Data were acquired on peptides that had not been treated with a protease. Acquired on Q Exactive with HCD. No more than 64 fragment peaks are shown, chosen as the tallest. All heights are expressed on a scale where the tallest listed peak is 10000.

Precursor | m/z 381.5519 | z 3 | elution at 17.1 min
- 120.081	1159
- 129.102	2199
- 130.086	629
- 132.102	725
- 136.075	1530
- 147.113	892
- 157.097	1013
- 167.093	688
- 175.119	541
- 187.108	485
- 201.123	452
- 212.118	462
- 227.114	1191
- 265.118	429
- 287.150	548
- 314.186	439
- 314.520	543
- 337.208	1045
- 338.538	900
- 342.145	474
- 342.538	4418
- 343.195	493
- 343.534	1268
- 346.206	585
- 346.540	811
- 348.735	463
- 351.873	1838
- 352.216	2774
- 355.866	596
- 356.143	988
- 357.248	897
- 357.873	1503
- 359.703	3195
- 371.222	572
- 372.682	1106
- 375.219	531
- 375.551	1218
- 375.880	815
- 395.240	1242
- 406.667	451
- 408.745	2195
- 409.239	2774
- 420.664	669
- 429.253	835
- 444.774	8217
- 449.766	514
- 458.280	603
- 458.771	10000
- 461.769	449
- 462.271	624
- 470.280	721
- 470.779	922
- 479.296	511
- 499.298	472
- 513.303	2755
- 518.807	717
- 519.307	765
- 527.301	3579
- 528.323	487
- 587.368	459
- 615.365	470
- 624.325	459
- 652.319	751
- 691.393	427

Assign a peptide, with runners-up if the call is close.
ERYIRVVHA
ID confidence: 98%

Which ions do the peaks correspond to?
458.771 b7²⁺, 527.301 b8²⁺, 359.703 b5²⁺, 409.239 b6²⁺, 136.075 Imm-Y, 375.551 p-H2O³⁺, 227.114 y2, 338.538 y8³⁺, 429.253 y7²⁺, 375.880 p-NH3³⁺, 449.766 b7-H2O²⁺